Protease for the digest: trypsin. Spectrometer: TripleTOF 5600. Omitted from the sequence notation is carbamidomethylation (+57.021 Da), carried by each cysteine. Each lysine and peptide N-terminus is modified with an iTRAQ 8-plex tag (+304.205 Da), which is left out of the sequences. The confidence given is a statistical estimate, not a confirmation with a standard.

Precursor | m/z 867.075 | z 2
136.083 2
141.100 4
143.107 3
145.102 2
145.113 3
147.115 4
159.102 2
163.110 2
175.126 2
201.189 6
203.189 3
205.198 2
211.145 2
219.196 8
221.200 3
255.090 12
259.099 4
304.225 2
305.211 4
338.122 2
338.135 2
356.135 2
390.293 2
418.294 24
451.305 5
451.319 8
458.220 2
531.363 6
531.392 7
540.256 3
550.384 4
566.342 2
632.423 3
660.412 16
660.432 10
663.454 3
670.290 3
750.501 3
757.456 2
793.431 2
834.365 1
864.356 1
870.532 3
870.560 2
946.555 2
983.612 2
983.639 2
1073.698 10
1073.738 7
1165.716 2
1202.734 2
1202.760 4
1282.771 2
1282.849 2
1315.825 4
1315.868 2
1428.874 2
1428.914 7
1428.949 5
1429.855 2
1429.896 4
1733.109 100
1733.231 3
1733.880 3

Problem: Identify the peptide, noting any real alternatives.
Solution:
1. LIEPLLSLVK 99%

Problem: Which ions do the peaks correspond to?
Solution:
305.211	whole tag
418.294	b1
451.319	y1
550.384	y2
632.423	a3
660.432	b3
750.501	y4
870.560	b5
983.639	b6
1073.738	y7
1202.760	y8
1282.849	b9
1315.868	y9

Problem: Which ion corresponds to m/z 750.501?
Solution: That's y4 at m/z 750.501, in other words the last 4 residues (SLVK), charge 1+.

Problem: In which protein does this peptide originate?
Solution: Uncharacterized protein (Ahy_A07g033568, A0A445C9V3), residues 886 to 895 (shared; other genes: 6).